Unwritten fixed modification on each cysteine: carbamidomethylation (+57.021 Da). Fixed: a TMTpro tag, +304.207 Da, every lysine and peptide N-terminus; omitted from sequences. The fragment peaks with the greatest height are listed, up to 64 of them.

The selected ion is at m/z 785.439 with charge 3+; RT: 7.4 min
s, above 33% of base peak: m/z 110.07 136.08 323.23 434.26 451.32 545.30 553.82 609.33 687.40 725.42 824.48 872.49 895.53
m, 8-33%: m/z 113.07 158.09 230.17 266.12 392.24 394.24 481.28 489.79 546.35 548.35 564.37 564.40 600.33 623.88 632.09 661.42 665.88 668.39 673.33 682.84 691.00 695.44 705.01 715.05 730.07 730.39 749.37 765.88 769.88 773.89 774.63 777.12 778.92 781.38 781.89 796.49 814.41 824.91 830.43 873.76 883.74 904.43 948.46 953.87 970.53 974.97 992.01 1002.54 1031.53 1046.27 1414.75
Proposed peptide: SYIGVHQQIEAEMIK [very strong]
Molecular formula: C93[13C]14H174N22[15N]4O30S | Calculated mass: 2353.2961 Da | Backbone bonds with an ion: 12 of 14 | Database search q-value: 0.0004
Interpreted peaks:
- b8 2+, 609.33
- b5, 824.48
- y1, 451.32
- imm H, 110.07
- b4, 725.42
- y5, 895.53
- b7 2+, 545.30
- imm Y, 136.08
- b10 2+, 730.39
- y2, 564.40
- b6 2+, 481.28
- a5, 796.49
- y3, 695.44
- int. HQ, 266.12
- b3, 668.39
- b9 2+, 665.88
- b8-H2O 2+, 600.33
- b1, 392.24
- b12 2+, 830.43

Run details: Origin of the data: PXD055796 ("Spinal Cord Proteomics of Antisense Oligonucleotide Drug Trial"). Material from Homo sapiens was analysed. Experimental condition: run type: fraction series; material: spinal cord tissue; extract: high-pH reversed-phase peptide fraction; fraction: 86. Enzyme: trypsin. How were the spectra acquired? On Orbitrap Astral, using HCD.